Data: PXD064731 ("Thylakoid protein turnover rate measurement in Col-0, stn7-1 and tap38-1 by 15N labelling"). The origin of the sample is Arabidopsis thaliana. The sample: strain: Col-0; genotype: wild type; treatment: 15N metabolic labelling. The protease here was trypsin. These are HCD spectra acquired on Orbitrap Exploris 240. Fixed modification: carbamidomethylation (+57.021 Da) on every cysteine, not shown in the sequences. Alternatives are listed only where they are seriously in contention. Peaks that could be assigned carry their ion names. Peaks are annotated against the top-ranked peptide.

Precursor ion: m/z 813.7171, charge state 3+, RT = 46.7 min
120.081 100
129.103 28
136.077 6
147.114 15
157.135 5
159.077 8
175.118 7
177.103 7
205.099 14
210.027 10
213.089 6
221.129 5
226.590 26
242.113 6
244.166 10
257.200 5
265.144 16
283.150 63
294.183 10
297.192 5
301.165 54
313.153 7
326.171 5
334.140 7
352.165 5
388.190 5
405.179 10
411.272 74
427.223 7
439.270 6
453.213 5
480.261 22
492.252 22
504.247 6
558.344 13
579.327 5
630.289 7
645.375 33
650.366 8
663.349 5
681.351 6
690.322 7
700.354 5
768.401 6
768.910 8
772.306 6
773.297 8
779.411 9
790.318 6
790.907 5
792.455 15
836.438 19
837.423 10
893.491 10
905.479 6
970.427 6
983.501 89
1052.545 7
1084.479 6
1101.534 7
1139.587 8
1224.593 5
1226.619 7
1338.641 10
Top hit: unidentified
Measured neutral mass: 2438.129 Da